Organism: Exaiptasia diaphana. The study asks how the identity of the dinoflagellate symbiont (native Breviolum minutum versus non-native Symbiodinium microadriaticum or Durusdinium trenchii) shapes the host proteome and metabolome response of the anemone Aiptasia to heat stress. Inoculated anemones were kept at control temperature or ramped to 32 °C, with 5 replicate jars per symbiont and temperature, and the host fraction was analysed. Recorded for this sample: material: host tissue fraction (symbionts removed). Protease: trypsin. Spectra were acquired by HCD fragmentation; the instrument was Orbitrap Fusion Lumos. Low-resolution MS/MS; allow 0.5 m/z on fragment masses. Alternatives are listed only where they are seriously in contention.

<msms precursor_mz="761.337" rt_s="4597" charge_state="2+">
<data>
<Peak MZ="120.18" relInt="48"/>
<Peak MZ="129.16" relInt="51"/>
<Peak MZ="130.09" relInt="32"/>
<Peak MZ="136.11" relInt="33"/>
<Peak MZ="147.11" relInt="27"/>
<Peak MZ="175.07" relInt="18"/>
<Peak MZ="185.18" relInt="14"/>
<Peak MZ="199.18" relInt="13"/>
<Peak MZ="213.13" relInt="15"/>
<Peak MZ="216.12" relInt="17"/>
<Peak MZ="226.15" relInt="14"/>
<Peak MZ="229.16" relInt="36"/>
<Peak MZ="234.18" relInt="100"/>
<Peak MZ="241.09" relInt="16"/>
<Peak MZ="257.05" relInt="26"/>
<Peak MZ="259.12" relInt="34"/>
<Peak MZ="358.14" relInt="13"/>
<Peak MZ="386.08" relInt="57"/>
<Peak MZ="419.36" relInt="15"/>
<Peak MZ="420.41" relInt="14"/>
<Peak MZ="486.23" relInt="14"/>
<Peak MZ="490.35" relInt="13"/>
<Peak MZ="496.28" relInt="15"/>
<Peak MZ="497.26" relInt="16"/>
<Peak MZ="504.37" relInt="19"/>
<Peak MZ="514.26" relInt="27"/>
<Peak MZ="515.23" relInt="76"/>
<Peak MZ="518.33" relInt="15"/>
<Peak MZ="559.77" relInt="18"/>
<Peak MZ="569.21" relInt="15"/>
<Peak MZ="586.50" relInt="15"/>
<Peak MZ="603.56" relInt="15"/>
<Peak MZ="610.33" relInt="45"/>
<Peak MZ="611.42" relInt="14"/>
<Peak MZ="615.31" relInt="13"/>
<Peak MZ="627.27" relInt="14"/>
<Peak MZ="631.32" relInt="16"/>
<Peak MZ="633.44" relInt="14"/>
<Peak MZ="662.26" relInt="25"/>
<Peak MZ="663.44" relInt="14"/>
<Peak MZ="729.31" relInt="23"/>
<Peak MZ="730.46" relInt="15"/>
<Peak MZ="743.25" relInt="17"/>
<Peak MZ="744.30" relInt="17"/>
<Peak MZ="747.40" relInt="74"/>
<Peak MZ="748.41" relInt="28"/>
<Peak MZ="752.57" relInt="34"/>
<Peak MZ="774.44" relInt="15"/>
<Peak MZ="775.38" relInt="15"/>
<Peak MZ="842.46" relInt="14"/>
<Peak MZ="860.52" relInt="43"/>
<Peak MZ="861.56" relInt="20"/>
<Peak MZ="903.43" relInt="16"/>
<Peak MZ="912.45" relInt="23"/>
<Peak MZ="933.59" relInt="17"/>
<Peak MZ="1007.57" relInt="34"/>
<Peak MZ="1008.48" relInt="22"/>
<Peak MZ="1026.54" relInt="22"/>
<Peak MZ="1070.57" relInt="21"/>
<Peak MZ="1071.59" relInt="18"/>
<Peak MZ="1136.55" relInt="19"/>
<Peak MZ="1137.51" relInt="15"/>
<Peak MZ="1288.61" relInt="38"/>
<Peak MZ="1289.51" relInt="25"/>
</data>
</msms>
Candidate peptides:
- C[Pyro-carbamidomethyl]LEEFLHNFDSK - 0.70
- something unlisted - 0.30
Assigned peaks:
immonium F 120.18
y1-18 129.16
y1 147.11
a2 229.16
y2 234.18
b2 257.05
a3 358.14
b3 386.08
y4 496.28
b4-18 497.26
y8^2 504.37
b4 515.23
y5 610.33
y5 13C 611.42
y10^2 633.44
b5 662.26
b5 13C 663.44
y6 747.40
y6 13C 748.41
precursor-18^2 752.57
y7-18 842.46
y7 860.52
y7 13C 861.56
b7 912.45
y8 1007.57
b8 1026.54
y9 1136.55
y9 13C 1137.51
b10 1288.61
b10 13C 1289.51